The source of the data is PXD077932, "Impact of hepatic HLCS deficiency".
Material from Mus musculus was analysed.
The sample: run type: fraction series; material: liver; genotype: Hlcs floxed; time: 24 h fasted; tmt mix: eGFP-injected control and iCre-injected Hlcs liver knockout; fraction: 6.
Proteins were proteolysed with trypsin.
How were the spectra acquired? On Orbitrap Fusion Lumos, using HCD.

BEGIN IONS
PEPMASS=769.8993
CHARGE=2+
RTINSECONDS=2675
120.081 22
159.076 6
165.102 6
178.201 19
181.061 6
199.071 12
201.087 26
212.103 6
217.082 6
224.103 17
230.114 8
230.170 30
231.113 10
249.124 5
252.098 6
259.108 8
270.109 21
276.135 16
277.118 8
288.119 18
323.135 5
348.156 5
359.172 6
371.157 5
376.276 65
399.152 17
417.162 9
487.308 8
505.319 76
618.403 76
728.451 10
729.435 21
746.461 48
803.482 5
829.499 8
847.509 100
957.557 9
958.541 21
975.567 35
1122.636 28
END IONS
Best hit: ESAEFQTQLEK(tmt)
Assignment confidence: confident, 99%
PTMs: a TMT 6/10/11-plex tag on K11
Mass error: +0.9 ppm
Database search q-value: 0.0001
Protein: Nucleoprotein TPR (Tpr, F6ZDS4)
Position in protein: 1070-1080
Precursor neutral mass: 1537.784 Da
Order taken from the database: E1-S2
Marked peaks: 120.081 = imm. F | 159.076 = internal SA | 199.071 = b2-18 | 201.087 = internal AE | 212.103 = internal QT-18 | 217.082 = b2 | 230.114 = internal QT | 230.170 = cleaved tag | 249.124 = internal EF-28 | 259.108 = internal EF-18 | 270.109 = b3-18 | 276.135 = internal FQ | 277.118 = internal EF | 288.119 = b3 | 348.156 = internal AEF | 376.276 = y1 | 399.152 = b4-18 | 417.162 = b4 | 487.308 = y2-18 | 505.319 = y2 | 618.403 = y3 | 728.451 = y4-18 | 729.435 = y4-17 | 746.461 = y4 | 829.499 = y5-18 | 847.509 = y5 | 957.557 = y6-18 | 958.541 = y6-17 | 975.567 = y6 | 1122.636 = y7